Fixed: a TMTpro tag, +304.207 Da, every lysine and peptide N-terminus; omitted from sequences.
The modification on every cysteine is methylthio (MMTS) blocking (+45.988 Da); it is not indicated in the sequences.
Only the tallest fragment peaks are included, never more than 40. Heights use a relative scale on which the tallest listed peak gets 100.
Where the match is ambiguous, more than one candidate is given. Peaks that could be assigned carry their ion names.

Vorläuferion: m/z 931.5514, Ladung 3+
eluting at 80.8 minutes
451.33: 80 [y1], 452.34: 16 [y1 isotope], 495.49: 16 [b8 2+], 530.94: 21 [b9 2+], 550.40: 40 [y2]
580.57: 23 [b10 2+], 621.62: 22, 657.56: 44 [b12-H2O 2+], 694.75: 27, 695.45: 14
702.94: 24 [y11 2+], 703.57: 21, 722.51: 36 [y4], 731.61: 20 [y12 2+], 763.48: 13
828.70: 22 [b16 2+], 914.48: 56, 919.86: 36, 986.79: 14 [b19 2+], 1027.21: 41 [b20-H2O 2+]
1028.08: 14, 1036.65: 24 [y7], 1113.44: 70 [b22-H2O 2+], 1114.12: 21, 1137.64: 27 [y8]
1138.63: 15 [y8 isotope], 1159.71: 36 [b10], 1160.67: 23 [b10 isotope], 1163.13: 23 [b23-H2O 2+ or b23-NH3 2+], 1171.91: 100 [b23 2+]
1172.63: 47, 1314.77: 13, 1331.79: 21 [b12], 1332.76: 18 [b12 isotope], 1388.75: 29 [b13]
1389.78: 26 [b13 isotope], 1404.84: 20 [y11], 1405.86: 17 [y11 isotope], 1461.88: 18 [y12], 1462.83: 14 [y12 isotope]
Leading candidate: LSGTVGVAAVTAGPGLTNTVTAVK - probable
Calculated monoisotopic mass: 2791.6304 Da
Bonds covered: 11 of 23
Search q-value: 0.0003
Taxon: Homo sapiens

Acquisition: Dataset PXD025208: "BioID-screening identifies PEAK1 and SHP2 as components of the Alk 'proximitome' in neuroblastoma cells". The sample under study is from Homo sapiens. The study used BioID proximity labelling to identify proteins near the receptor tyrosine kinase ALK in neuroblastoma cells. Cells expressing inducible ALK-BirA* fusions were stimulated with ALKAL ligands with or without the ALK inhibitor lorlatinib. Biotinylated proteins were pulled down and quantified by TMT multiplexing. Sample details: strain: neuroblastoma cell line expressing inducible ALK-BirA*; material: cells; extract: streptavidin pull-down of biotinylated proteins. The protease here was trypsin. Spectra from Orbitrap Fusion Lumos, fragmentation method CID. Expect fragment mass errors of up to 0.5 m/z.